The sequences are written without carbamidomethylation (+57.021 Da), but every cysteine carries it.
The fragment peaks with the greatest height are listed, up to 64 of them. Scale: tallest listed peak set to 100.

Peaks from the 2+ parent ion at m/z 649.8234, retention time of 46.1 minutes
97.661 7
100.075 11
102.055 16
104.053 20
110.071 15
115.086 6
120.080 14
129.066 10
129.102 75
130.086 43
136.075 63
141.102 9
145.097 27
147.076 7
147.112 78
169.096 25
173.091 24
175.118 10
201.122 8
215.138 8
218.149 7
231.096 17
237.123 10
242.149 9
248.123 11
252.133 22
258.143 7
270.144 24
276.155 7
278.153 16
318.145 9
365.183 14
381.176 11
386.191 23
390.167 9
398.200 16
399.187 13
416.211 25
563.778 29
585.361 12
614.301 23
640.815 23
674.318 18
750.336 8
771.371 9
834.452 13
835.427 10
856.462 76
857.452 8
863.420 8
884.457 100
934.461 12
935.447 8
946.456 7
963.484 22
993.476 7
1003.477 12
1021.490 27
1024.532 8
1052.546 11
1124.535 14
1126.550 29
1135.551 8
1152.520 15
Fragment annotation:
- 147.112: y1+
- 278.153: y2+
- 365.183: y3+
- 834.452: y7+
- 963.484: y8+
- 1126.550: y9+
- 563.778: y9++
- 614.301: y10++
- 173.091: b2+
- 750.336: b6+
- 863.420: b7+
- 934.461: b8+
- 1021.490: b9+
- 1152.520: b10+
- 129.102: y1-H2O+
- 130.086: y1-NH3+
- 946.456: y8-NH3+
- 318.145: b3-H2O+
- 1003.477: b9-H2O+
- 145.097: a2+
- 835.427: a7+
- 1124.535: a10+
- 640.815: precursor-H2O++
- 102.055: imm E
- 104.053: imm M
- 136.075: imm Y
Top hit: ATYEERLASMK
Est. probability: 0.99
Formula: C55H91N15O19S | Monoisotopic mass: 1297.6336 Da | Error: -1.1 ppm | Bonds covered: 9 of 10

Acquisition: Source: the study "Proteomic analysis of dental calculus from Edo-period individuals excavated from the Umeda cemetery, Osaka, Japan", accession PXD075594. Conditions of this sample: organism: Homo sapiens; material: dental calculus (archaeological). Cleaved with trypsin. The peptide ions were fragmented by HCD; the mass spectrometer was Q Exactive Plus.